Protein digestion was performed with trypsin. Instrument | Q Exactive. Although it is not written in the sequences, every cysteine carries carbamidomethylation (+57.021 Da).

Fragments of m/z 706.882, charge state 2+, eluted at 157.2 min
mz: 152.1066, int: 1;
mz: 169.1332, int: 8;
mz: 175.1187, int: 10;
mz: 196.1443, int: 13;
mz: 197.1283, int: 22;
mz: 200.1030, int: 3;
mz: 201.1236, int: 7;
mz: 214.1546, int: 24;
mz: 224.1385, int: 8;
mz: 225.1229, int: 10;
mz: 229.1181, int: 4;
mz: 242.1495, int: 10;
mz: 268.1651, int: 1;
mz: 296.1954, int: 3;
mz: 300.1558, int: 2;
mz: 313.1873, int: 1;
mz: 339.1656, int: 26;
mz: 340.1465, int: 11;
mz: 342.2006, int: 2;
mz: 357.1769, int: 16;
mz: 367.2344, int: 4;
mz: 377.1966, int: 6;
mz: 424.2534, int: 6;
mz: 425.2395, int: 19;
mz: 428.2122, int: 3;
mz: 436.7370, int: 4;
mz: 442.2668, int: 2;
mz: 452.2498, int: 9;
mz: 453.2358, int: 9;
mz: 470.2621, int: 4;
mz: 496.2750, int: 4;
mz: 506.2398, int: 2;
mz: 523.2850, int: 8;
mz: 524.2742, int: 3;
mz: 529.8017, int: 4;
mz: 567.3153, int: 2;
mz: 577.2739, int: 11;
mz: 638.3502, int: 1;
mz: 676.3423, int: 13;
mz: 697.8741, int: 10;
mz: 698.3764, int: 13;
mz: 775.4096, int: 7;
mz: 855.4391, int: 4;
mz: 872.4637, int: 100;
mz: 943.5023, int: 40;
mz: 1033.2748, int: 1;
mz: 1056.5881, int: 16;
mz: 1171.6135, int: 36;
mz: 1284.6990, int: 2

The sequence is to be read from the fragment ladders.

Precursor neutral mass is 1411.749 Da (m/z 706.882, charge state 2+).

Here is the y series, read from the C-terminus and starting from water plus a proton (19.018):
y1 175.1187: +156.1009 = R
y3 377.1966: +202.0779 = perhaps A + M, or D + S, or T + T (order unknown)
y4 506.2398: +129.0432 = E
y5 577.2739: +71.0341 = A
y6 676.3423: +99.0684 = V
y7 775.4096: +99.0673 = V
y8 872.4637: +97.0541 = P
y9 943.5023: +71.0386 = A
y10 1056.5881: +113.0858 = L/I
y11 1171.6135: +115.0254 = D
y12 1284.6990: +113.0855 = L/I
From the last y ion to the whole peptide (MH+): 128.06 = Q

b series, N-terminal end first, starting from the mass of a proton (1.007):
b2 242.1495: +241.1422 = perhaps L/I + Q (order unknown)
b3 357.1769: +115.0274 = D
b4 470.2621: +113.0852 = L/I
b6 638.3502: +168.0881 = perhaps A + P (order unknown)

The steps fix QLDLAPVVAE<202.0779>R, where a mass stands for residues that they leave open. Each L may be isoleucine.

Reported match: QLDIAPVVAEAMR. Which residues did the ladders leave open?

Gap 202.0779 -> AM (202.078)
Total: 1411.749 Da calculated, 1411.749 Da from the precursor.

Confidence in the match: near certain, 99%
Ion assignments: 175.1187 y1, 377.1966 y3, 506.2398 y4, 577.2739 y5, 676.3423 y6, 775.4096 y7, 872.4637 y8, 436.7370 y8++, 943.5023 y9, 1056.5881 y10, 1171.6135 y11, 1284.6990 y12, 242.1495 b2, 357.1769 b3, 470.2621 b4, 638.3502 b6, 855.4391 y8-NH3, 224.1385 b2-H2O, 225.1229 b2-NH3, 339.1656 b3-H2O, 340.1465 b3-NH3, 452.2498 b4-H2O, 453.2358 b4-NH3, 523.2850 b5-H2O, 524.2742 b5-NH3, 214.1546 a2, 442.2668 a4, 697.8741 precursor-H2O++, 169.1332 internal PV-CO, 197.1283 internal PV, 201.1236 internal LD-CO, 229.1181 internal LD, 268.1651 internal APV, 296.1954 internal PVV, 300.1558 internal DIA, 342.2006 internal LDI, 367.2344 internal APVV, 496.2750 internal PVVAE, 567.3153 internal PVVAEA, 698.3764 precursor-H2O++ isotope